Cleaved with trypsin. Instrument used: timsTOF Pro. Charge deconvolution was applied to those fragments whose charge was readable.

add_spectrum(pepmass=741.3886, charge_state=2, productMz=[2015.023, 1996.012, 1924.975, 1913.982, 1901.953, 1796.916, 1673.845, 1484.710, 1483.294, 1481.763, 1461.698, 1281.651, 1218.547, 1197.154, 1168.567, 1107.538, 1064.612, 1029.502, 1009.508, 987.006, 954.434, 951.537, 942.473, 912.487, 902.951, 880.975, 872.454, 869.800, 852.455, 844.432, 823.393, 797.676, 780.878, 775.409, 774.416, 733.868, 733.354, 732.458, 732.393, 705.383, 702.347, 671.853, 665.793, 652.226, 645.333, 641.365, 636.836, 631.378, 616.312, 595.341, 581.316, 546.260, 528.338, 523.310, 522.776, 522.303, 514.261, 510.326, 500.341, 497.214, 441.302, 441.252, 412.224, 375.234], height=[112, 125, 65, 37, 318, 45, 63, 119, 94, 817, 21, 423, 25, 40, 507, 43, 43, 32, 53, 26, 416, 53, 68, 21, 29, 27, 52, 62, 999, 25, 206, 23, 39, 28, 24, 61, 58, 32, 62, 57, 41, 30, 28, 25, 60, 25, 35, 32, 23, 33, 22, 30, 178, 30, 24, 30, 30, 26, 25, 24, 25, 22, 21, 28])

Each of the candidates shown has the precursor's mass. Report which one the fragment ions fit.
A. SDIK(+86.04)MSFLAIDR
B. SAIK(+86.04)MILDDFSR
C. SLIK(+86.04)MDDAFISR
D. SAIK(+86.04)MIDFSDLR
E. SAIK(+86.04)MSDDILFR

C fits best.

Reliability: 90%
Fragment ions: 1481.763: precursor, 1168.567: y9, 1281.651: y10, 954.434: y8, 823.393: y7, 528.338: b4, 1107.538: b9, 522.303: y4, 375.234: y3, 510.326: b4-H2O, 641.365: b5-H2O, 500.341: a4